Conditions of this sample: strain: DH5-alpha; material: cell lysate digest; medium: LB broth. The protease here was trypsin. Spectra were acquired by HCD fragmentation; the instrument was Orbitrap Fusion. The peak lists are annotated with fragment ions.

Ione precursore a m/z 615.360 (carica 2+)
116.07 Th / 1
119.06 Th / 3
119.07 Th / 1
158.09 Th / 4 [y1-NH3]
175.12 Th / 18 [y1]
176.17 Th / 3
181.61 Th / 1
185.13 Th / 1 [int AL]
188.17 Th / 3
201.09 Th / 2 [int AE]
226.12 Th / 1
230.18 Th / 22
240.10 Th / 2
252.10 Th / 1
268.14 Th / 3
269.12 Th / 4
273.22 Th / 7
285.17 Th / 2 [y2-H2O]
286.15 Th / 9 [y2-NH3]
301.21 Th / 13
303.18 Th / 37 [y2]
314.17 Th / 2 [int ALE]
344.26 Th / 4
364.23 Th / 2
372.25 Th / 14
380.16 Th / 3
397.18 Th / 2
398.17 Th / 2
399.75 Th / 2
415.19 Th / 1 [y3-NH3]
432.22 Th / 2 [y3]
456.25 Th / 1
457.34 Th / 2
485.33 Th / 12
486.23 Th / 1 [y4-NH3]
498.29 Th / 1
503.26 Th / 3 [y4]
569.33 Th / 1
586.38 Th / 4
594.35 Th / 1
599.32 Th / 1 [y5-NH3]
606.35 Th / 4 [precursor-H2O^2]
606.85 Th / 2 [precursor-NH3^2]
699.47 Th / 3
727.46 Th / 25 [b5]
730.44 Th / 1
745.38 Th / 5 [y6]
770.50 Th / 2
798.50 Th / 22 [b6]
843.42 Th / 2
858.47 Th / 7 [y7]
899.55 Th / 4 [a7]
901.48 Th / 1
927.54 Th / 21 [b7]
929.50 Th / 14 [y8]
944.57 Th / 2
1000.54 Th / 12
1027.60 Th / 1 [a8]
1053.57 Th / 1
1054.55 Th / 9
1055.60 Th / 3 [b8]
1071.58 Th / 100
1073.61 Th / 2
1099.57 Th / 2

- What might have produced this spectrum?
  [TMT6plex]-AALELAEQR
Probability: 99%